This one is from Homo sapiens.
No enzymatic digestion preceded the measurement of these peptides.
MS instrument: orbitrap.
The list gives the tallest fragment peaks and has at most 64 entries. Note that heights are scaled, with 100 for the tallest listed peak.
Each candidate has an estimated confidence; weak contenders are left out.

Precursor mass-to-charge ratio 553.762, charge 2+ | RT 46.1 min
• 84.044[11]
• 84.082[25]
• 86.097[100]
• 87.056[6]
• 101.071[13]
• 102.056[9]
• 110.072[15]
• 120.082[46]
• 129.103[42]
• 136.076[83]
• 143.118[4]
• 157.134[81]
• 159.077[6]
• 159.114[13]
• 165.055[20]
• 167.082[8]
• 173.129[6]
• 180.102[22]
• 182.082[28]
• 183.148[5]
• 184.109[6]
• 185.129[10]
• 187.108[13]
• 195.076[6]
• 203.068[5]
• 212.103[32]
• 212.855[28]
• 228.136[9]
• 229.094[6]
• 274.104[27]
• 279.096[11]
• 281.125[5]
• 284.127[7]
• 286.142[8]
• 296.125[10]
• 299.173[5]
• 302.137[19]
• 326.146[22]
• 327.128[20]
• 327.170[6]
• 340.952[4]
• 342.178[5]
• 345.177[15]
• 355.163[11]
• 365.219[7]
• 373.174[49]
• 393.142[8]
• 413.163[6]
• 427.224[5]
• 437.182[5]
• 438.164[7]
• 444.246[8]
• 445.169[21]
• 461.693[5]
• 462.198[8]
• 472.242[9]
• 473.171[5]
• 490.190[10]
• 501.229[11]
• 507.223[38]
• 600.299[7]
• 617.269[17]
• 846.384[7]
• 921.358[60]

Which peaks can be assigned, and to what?
Q-NH3 immonium at 84.04 | N immonium at 87.06 | Q immonium at 101.07 | Y immonium at 136.08 | a2 at 159.11 | y1 at 182.08 | b2 at 187.11 | int(SDA) at 274.10 | y2-NH3 at 279.10 | b3-H2O at 284.13 | int(DAV) at 286.14 | y2 at 296.13 | int(AVQ) at 299.17 | b3 at 302.14 | int(PNN) at 326.15 | a4 at 345.18 | b4-H2O at 355.16 | b4 at 373.17 | y3-NH3 at 393.14 | a5 at 444.25 | b5 at 472.24 | y4-NH3 at 490.19 | y4 at 507.22 | b6 at 600.30

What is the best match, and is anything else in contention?
VSDAVQPNNY
Confidence: high, 99%